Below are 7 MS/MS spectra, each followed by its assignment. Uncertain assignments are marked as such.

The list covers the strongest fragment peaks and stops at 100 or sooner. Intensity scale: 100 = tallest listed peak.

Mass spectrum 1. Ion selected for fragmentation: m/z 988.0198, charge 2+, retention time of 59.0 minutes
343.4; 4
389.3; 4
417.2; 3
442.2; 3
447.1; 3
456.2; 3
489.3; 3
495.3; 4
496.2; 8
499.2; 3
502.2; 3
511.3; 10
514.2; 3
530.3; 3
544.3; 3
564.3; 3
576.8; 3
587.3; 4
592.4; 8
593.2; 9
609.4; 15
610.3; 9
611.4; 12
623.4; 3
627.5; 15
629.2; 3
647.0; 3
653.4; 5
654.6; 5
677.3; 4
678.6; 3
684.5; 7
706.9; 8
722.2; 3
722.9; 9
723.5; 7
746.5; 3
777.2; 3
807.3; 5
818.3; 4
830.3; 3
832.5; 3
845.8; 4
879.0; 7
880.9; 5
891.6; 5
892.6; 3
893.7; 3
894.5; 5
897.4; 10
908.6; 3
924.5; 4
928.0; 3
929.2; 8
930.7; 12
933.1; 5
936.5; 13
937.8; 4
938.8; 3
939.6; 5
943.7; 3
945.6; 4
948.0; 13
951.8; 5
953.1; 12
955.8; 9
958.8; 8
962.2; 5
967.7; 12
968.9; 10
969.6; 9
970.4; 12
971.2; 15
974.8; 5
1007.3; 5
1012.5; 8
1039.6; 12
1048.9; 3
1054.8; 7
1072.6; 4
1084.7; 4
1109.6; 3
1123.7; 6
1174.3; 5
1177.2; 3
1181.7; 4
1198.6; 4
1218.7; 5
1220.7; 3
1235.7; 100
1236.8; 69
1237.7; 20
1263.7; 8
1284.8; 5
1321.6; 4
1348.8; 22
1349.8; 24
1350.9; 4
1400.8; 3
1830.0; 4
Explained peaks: y10 1235.7 | y10 iso1 1236.8 | y11 iso1 1349.8 | y11 1348.8 | b6 627.5 | b6-H2O or y10-H2O^2 609.4 | y8 1039.6 | b5-NH3 511.3 | b7-NH3 723.5 | a12 1284.8 | y10-NH3 1218.7 | b11-NH3 1181.7 | b11 1198.6 | a9 908.6
Best match: ISVNNVLPVFDNLM(ox)QQK
Posterior probability: 85%
Order not shown by the fragments: I1-V6, P8-V9, F10-D11, N12-K17

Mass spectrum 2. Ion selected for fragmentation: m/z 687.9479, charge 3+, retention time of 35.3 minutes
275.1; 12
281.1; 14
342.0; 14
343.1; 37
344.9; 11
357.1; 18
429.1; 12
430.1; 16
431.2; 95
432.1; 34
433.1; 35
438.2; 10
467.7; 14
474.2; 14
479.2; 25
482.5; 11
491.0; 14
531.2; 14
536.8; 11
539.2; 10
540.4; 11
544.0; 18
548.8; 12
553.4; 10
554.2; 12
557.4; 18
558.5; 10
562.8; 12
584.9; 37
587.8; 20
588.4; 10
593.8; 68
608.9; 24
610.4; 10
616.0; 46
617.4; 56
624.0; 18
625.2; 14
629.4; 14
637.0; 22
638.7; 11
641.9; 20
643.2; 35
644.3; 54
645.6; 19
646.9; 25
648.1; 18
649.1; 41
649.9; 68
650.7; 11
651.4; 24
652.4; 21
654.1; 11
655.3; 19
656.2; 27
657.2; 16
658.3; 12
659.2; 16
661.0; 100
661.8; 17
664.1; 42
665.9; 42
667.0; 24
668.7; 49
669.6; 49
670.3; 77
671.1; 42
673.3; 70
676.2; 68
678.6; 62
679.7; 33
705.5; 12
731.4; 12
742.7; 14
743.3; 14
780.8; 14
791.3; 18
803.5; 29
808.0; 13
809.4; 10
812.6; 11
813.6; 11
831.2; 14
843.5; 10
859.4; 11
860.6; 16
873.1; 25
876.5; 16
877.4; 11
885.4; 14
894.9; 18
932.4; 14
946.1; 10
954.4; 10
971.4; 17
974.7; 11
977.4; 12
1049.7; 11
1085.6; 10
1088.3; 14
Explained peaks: -
Best match: unidentified

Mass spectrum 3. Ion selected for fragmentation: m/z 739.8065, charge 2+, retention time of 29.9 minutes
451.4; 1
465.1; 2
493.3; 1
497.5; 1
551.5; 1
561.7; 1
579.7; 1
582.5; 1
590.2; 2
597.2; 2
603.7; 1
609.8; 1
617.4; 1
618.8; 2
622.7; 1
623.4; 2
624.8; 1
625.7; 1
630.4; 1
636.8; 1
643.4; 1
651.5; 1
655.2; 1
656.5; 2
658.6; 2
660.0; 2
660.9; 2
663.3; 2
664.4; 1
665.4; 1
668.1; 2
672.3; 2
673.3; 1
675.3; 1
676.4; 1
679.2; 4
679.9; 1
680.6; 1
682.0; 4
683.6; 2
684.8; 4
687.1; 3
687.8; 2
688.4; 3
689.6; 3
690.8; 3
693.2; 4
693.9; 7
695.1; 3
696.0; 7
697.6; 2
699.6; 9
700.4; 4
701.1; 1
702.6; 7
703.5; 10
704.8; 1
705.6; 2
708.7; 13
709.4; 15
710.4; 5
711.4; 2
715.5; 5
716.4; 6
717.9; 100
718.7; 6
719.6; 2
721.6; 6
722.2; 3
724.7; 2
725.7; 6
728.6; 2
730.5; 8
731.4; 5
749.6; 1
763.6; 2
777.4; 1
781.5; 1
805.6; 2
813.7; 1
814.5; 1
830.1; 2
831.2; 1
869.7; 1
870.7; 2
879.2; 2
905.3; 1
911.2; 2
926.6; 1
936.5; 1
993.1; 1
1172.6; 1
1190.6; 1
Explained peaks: -
Best match: unassigned

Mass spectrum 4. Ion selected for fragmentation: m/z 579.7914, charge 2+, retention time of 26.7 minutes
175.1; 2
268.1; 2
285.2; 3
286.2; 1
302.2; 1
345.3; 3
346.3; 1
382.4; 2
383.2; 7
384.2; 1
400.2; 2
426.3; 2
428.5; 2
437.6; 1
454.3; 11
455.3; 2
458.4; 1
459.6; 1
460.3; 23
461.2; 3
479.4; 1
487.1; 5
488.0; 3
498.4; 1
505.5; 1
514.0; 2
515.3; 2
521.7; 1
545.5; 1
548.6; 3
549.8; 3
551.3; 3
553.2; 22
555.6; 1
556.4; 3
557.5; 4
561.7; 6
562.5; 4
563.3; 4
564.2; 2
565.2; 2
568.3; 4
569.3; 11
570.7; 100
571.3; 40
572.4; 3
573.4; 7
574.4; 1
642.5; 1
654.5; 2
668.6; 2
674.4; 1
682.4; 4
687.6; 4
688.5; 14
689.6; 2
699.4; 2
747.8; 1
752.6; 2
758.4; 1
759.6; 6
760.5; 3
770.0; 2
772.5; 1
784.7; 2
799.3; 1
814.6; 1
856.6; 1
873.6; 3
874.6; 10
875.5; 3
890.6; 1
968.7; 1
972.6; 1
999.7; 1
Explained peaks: -
Best match: unassigned

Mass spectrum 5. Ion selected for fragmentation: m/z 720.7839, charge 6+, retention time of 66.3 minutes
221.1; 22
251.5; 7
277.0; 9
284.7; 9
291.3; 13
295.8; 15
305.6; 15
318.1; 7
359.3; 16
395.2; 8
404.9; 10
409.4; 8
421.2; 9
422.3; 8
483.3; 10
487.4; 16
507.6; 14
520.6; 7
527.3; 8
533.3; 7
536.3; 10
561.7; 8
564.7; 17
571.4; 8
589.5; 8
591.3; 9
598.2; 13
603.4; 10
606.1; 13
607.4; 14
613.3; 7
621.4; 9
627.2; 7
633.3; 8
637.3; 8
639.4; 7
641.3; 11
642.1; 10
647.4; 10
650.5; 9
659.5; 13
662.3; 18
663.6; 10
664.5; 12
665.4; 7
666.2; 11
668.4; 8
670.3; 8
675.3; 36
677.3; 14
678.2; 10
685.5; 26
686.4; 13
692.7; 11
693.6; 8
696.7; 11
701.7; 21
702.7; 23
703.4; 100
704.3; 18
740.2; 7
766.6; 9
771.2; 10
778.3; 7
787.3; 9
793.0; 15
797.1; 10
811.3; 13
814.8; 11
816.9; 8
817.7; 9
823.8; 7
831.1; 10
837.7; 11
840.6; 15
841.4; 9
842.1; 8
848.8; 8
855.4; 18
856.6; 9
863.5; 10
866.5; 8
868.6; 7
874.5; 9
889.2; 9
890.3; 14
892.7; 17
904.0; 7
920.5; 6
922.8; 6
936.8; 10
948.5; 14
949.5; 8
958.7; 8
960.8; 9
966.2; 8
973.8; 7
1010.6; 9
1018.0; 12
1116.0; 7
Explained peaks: -
Best match: unassigned

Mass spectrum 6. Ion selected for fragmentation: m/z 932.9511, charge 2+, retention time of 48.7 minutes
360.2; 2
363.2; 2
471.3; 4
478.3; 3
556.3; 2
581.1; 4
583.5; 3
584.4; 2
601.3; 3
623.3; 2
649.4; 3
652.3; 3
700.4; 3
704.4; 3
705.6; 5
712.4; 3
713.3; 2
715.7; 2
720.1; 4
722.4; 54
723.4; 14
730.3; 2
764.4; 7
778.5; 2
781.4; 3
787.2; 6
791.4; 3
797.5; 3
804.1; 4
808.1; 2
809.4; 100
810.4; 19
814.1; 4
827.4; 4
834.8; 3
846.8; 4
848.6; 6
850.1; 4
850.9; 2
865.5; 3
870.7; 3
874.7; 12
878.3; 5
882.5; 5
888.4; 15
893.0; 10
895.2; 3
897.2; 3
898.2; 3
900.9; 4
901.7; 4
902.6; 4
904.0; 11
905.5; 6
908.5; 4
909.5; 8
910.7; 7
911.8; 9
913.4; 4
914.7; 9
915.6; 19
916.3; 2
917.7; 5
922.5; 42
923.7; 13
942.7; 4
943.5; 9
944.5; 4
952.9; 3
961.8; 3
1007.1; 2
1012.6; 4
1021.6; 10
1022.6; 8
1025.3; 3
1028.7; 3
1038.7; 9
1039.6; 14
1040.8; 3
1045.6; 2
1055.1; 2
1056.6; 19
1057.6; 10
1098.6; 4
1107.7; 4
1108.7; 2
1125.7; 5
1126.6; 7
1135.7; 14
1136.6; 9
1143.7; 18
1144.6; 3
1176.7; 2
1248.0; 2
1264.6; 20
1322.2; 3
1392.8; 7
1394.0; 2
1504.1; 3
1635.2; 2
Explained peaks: y7 809.4 | y6 722.4 | y8 922.5 | y11 1264.6 | b9 1056.6 | y7 iso1 810.4 | b10 1143.7 | y10 1135.7 | y6 iso1 723.4 | b9-NH3 1039.6 | precursor-H2O^2 923.7 | y9 1021.6 | b9 iso1 1057.6 | b8 943.5 | b9-H2O 1038.7 | y10 iso1 1136.6 | y9 iso1 1022.6 | y12 1392.8 | b10-NH3 1126.6 | y8-NH3 905.5 | b10-H2O 1125.7 | b7-NH3 827.4 | b8 iso1 944.5 | y4 478.3 | b6-H2O 712.4 | y7-H2O 791.4 | b5 601.3 | y6-H2O 704.4 | b9-NH3 iso1 1040.8 | b10 iso1 1144.6 | b3 360.2 | b6 730.3 | y3 363.2
Best match: TEEIQENVISPFDTSR
Posterior probability: 99%
Order not shown by the fragments: T1-E3, P11-F12, T14-R16

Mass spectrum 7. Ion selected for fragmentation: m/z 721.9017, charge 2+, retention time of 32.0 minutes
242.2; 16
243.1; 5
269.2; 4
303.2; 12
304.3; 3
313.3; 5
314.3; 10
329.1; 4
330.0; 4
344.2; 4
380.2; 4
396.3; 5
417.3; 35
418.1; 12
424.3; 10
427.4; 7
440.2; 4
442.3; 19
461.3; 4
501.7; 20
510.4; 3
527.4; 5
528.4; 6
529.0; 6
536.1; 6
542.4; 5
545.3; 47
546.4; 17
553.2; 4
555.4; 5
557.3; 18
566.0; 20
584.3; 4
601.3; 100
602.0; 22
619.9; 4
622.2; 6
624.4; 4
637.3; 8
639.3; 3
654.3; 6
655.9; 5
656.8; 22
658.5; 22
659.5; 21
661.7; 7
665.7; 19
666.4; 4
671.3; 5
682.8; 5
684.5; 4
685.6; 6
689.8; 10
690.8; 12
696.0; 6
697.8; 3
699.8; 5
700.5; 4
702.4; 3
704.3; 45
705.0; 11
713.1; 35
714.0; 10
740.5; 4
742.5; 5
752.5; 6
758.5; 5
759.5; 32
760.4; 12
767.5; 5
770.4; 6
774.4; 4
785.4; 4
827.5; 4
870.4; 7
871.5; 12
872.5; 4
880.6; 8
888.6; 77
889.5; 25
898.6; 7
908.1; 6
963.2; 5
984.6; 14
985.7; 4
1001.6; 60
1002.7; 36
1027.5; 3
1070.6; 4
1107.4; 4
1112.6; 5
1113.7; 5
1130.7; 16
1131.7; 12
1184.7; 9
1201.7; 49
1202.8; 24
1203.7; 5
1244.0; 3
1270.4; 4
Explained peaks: y10^2 601.3 | y7 888.6 | y8 1001.6 | y10 1201.7 | y4 545.3 | y8 iso1 1002.7 | y3 417.3 | precursor-H2O^2 713.1 | y6 759.5 | y7 iso1 889.5 | y10 iso1 1202.8 | y5 658.5 | y9^2 566.0 | b4 442.3 | y11^2 665.7 | y4 iso1 546.4 | b2 242.2 | y9 1130.7 | y8-NH3 984.6 | y6 iso1 760.4 | y9 iso1 1131.7 | y2 303.2 | y7-NH3 871.5 | y3 iso1 418.1 | b4-H2O 424.3 | y10-NH3 1184.7 | b8-H2O 880.6 | b8 898.6 | y4-NH3 528.4 | b3 313.3 | b5 555.4 | y6-NH3 742.5 | y9-NH3 1113.7 | b7-H2O 767.5 | y8-NH3 iso1 985.7 | b6-H2O 666.4 | b7 785.4 | b6 684.5 | y7-NH3 iso1 872.5
Best match: LQAEIETLKNQR
Posterior probability: 99%
Order not shown by the fragments: Q11-R12

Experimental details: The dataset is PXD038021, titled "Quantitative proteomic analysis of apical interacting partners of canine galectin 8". The origin of the sample is Canis lupus familiaris. The study asks which apical surface proteins of polarized canine epithelial cells bind extracellular galectin 8, which lengthens primary cilia. Apical proteins were biotinylated, incubated with GST-galectin 8, purified by two-step affinity purification and identified by GeLC-MS/MS in two independent experiments. Recorded for this sample: treatment: GST-galectin 8 pull-down; extract: apical biotinylation and two-step affinity purification. The digesting enzyme was trypsin. The peptide ions were fragmented by CID; the mass spectrometer was LTQ Orbitrap Elite. MS2 resolution: low (0.5 m/z tolerance).